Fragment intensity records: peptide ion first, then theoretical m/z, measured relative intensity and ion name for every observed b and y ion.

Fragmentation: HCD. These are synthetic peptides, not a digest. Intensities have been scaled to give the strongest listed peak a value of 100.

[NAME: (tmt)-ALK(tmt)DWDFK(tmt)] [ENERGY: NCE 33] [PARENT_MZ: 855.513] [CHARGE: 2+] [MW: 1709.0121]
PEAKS
301.2073 : 21 (b(1));
376.2757 : 22 (y(1));
414.2914 : 12 (b(2));
443.7917 : 13 (b(4)²⁺);
523.3442 : 100 (y(2));
536.8314 : 1 (b(5)²⁺);
594.3448 : 23 (b(6)²⁺);
638.3711 : 9 (y(3));
648.8713 : 6 (y(6)²⁺);
667.8791 : 2 (b(7)²⁺);
705.4133 : 14 (y(7)²⁺);
771.5493 : 13 (b(3));
824.4504 : 44 (y(4));
886.5762 : 53 (b(4));
939.4774 : 11 (y(5));
1072.6555 : 4 (b(5));
1187.6825 : 43 (b(6));
1296.7352 : 3 (y(6));
1334.7509 : 3 (b(7));
1409.8193 : 3 (y(7))
//

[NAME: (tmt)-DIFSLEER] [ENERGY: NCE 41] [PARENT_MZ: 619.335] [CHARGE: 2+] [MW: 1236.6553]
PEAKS
175.1190 : 100 (y(1));
304.1616 : 77 (y(2));
345.1971 : 85 (b(1));
433.2041 : 5 (y(3));
458.2812 : 45 (b(2));
546.2882 : 5 (y(4));
633.3203 : 12 (y(5));
692.3817 : 71 (b(4));
780.3887 : 16 (y(6));
805.4657 : 20 (b(5));
893.4727 : 48 (y(7));
934.5083 : 17 (b(6))
//

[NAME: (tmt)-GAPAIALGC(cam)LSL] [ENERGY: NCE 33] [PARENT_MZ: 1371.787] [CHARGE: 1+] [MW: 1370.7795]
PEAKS
287.1917 : 14 (b(1));
358.2288 : 73 (b(2));
455.2816 : 7 (b(3));
526.3187 : 69 (b(4));
549.2701 : 1 (y(5));
639.4027 : 92 (b(5));
662.3542 : 3 (y(6));
710.4398 : 100 (b(6));
733.3913 : 2 (y(7));
823.5239 : 55 (b(7));
880.5453 : 24 (b(8));
1014.5652 : 8 (y(10));
1040.5760 : 31 (b(9));
1085.6023 : 1 (y(11));
1153.6600 : 16 (b(10));
1240.6921 : 14 (b(11))
//

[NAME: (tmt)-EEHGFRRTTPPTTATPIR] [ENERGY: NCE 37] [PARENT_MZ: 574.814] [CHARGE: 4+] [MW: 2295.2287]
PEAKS
175.1190 : 100 (y(1));
193.1315 : 10 (y(3)²⁺);
243.6554 : 4 (y(4)²⁺);
288.2030 : 6 (y(2));
313.1608 : 17 (b(3)²⁺);
341.6715 : 7 (b(4)²⁺);
359.2128 : 25 (b(1));
381.2070 : 10 (b(7)³⁺);
385.2558 : 70 (y(3));
414.8896 : 7 (b(8)³⁺);
428.7480 : 7 (y(8)²⁺);
448.5721 : 14 (b(9)³⁺);
477.2744 : 38 (y(9)²⁺);
480.9230 : 4 (b(10)³⁺);
486.3035 : 41 (y(4));
488.2554 : 84 (b(2));
493.2563 : 7 (b(6)²⁺);
513.2739 : 17 (b(11)³⁺);
546.9565 : 16 (b(12)³⁺);
557.3406 : 55 (y(5));
557.9811 : 7 (y(15)³⁺);
571.3068 : 25 (b(7)²⁺);
580.6390 : 30 (b(13)³⁺);
603.6675 : 99 (y(16)³⁺);
604.3181 : 70 (b(14)³⁺);
625.3143 : 6 (b(3));
638.0007 : 49 (b(15)³⁺);
646.6816 : 10 (y(17)³⁺);
658.3882 : 57 (y(6));
670.3516 : 4 (b(16)³⁺);
672.3545 : 3 (b(9)²⁺);
682.3358 : 3 (b(4));
708.0463 : 16 (b(17)³⁺);
759.4359 : 29 (y(7));
769.4073 : 1 (b(11)²⁺);
856.4887 : 26 (y(8));
870.4550 : 3 (b(13)²⁺);
905.9735 : 3 (b(14)²⁺);
953.5414 : 19 (y(9));
956.4974 : 4 (b(15)²⁺);
1054.5891 : 3 (y(10))
//

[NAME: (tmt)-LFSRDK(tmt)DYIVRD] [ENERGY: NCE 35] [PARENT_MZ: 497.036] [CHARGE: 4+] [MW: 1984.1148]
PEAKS
134.0448 : 2 (y(1));
290.1459 : 1 (y(2));
343.2543 : 8 (b(1));
367.2315 : 4 (b(4)²⁺);
389.2143 : 8 (y(3));
402.5851 : 1 (b(6)³⁺);
424.7450 : 6 (b(5)²⁺);
440.9274 : 100 (b(7)³⁺);
490.3227 : 8 (b(2));
495.2818 : 12 (b(8)³⁺);
502.2984 : 8 (y(4));
532.9765 : 11 (b(9)³⁺);
548.2965 : 3 (y(11)³⁺);
565.9993 : 10 (b(10)³⁺);
569.3269 : 8 (y(7)²⁺);
577.3547 : 4 (b(3));
626.8404 : 7 (y(8)²⁺);
665.3617 : 36 (y(5));
780.3887 : 3 (y(6))
//

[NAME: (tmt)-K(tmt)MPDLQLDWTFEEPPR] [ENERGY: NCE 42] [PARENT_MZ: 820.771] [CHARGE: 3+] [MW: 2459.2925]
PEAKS
175.1190 : 22 (y(1));
272.1717 : 6 (y(2));
294.2177 : 13 (b(1)²⁺);
359.7379 : 13 (b(2)²⁺);
369.2245 : 63 (y(3));
408.2643 : 1 (b(3)²⁺);
465.7778 : 100 (b(4)²⁺);
498.2671 : 9 (y(4));
522.3198 : 10 (b(5)²⁺);
586.3491 : 18 (b(6)²⁺);
587.4281 : 12 (b(1));
627.3097 : 3 (y(5));
642.8911 : 2 (b(7)²⁺);
700.4046 : 16 (b(8)²⁺);
718.4686 : 5 (b(2));
875.4258 : 5 (y(7));
930.5483 : 8 (b(4));
1043.6323 : 1 (b(5));
1061.5051 : 7 (y(8));
1171.6909 : 1 (b(6));
1176.5320 : 3 (y(9));
1289.6161 : 2 (y(10))
//

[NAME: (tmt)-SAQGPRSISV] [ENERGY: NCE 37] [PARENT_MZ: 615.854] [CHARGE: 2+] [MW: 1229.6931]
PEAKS
205.1183 : 50 (y(2));
317.2022 : 50 (b(1));
388.2393 : 50 (b(2));
413.7403 : 83 (b(6)²⁺);
457.2563 : 50 (b(7)²⁺);
457.7563 : 17 (y(9)²⁺);
513.7983 : 33 (b(8)²⁺);
516.2979 : 100 (b(3));
557.3143 : 67 (b(9)²⁺);
573.3194 : 100 (b(4));
658.3882 : 17 (y(6));
715.4097 : 33 (y(7));
843.4683 : 17 (y(8));
914.5054 : 33 (y(9))
//

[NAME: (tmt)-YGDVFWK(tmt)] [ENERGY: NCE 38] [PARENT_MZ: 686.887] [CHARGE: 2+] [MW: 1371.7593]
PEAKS
376.2757 : 56 (y(1));
393.2336 : 26 (b(1));
450.2550 : 9 (b(2));
562.3550 : 39 (y(2));
565.2819 : 100 (b(3));
664.3503 : 28 (b(4));
709.4235 : 24 (y(3));
808.4919 : 25 (y(4));
811.4188 : 24 (b(5));
923.5188 : 3 (y(5));
980.5403 : 13 (y(6));
997.4981 : 6 (b(6))
//

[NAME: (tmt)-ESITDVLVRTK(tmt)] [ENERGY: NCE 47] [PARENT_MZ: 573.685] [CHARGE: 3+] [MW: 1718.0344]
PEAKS
317.2159 : 3 (y(3)²⁺);
359.2128 : 39 (b(1));
366.7501 : 5 (y(4)²⁺);
376.2757 : 37 (y(1));
423.2921 : 5 (y(5)²⁺);
446.2448 : 51 (b(2));
472.8264 : 46 (y(6)²⁺);
477.3234 : 45 (y(2));
530.3398 : 3 (y(7)²⁺);
559.3289 : 24 (b(3));
580.8636 : 3 (y(8)²⁺);
621.8664 : 2 (b(9)²⁺);
633.4245 : 2 (y(3));
637.4057 : 2 (y(9)²⁺);
660.3766 : 8 (b(4));
680.9217 : 6 (y(10)²⁺);
732.4929 : 3 (y(4));
775.4035 : 100 (b(5));
845.5770 : 3 (y(5));
874.4719 : 16 (b(6));
944.6454 : 5 (y(6));
987.5560 : 6 (b(7));
1059.6724 : 2 (y(7));
1086.6244 : 2 (b(8));
1160.7201 : 5 (y(8));
1360.8362 : 2 (y(10))
//

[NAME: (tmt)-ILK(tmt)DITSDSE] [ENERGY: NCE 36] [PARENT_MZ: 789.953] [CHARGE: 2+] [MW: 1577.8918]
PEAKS
148.0604 : 3 (y(1));
235.0925 : 5 (y(2));
343.2543 : 23 (b(1));
456.3383 : 10 (b(2));
521.3572 : 22 (b(5)²⁺);
571.8811 : 24 (b(6)²⁺);
615.3971 : 10 (b(7)²⁺);
672.9106 : 100 (b(8)²⁺);
716.4266 : 14 (b(9)²⁺);
813.5963 : 1 (b(3));
928.6232 : 6 (b(4));
1123.5680 : 4 (y(8));
1236.6521 : 6 (y(9))
//

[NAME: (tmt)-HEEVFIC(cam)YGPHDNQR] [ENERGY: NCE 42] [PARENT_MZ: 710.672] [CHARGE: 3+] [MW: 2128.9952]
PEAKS
175.1190 : 28 (y(1));
248.6395 : 10 (b(2)²⁺);
303.1775 : 5 (y(2));
313.1608 : 60 (b(3)²⁺);
335.1568 : 16 (y(5)²⁺);
362.6950 : 31 (b(4)²⁺);
367.2291 : 37 (b(1));
383.6832 : 7 (y(6)²⁺);
412.1939 : 6 (y(7)²⁺);
417.2205 : 54 (y(3));
436.2292 : 4 (b(5)²⁺);
496.2717 : 33 (b(2));
532.2474 : 24 (y(4));
625.3143 : 100 (b(3));
669.3063 : 16 (y(5));
724.3827 : 69 (b(4));
766.3591 : 15 (y(6));
823.3806 : 26 (y(7));
871.4511 : 37 (b(5));
984.5352 : 7 (b(6));
986.4438 : 11 (y(8));
1144.5658 : 2 (b(7));
1146.4745 : 9 (y(9))
//

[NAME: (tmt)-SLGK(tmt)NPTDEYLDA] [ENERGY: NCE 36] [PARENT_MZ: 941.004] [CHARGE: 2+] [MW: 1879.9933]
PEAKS
205.0819 : 2 (y(2));
317.2022 : 9 (b(1));
430.2863 : 6 (b(2));
487.3078 : 3 (b(3));
528.3343 : 3 (b(6)²⁺);
578.8582 : 9 (b(7)²⁺);
636.3716 : 100 (b(8)²⁺);
700.8929 : 74 (b(9)²⁺);
782.4246 : 40 (b(10)²⁺);
838.9666 : 13 (b(11)²⁺);
844.5657 : 5 (b(4));
896.4801 : 34 (b(12)²⁺);
923.3993 : 1 (y(8));
958.6086 : 9 (b(5));
1271.7360 : 3 (b(8));
1400.7786 : 2 (b(9));
1451.7216 : 1 (y(11));
1564.8057 : 1 (y(12))
//

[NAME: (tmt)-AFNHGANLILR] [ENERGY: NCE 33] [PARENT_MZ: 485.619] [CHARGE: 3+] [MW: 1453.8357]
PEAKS
175.1190 : 21 (y(1));
288.2030 : 8 (y(2));
301.2073 : 9 (b(1));
350.1924 : 43 (b(4)²⁺);
378.7032 : 52 (b(5)²⁺);
401.2871 : 12 (y(3));
414.2217 : 15 (b(6)²⁺);
447.2694 : 16 (y(8)²⁺);
448.2757 : 18 (b(2));
471.2432 : 31 (b(7)²⁺);
504.2909 : 1 (y(9)²⁺);
514.3712 : 12 (y(4));
527.7852 : 16 (b(8)²⁺);
562.3187 : 100 (b(3));
584.3273 : 2 (b(9)²⁺);
628.4141 : 30 (y(5));
699.4512 : 25 (y(6));
756.4727 : 70 (y(7));
893.5316 : 2 (y(8))
//